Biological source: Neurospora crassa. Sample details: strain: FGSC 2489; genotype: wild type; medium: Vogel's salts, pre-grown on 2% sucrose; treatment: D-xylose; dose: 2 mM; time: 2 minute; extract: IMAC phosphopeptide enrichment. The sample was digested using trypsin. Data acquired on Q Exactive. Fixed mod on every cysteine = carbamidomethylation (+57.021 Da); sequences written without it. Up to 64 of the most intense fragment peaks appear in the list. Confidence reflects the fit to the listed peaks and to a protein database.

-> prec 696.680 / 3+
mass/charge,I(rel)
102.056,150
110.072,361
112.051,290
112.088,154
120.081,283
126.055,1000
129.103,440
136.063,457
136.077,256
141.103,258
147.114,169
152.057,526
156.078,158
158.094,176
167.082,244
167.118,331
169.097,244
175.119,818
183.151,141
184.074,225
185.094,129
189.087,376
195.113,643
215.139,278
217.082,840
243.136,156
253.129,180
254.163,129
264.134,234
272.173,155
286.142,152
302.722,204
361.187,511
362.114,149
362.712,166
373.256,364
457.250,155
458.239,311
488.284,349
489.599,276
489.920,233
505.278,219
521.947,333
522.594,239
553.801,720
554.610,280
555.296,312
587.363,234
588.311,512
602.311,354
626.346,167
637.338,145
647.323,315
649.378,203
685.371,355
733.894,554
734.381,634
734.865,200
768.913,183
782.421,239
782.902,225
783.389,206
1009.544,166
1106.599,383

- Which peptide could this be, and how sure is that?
  1) SEIPPPPPS(+79.97)PPSTHVDVVR: 0.99

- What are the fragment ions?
  m/z 102.056: imm. E
m/z 110.072: imm. H
m/z 112.088: imm. R-NH3
m/z 158.094: y1-NH3
m/z 175.119: y1
m/z 189.087: a2
m/z 217.082: b2
m/z 286.142: internal PST
m/z 362.114: internal PPS(+79.97)
m/z 362.712: y6²⁺
m/z 373.256: y3
m/z 488.284: y4
m/z 505.278: y9²⁺
m/z 553.801: y10²⁺
m/z 588.311: y11-H3PO4²⁺
m/z 685.371: y13-H3PO4²⁺
m/z 733.894: y14-H3PO4²⁺
m/z 782.421: y15-H3PO4²⁺
m/z 1009.544: y9
m/z 1106.599: y10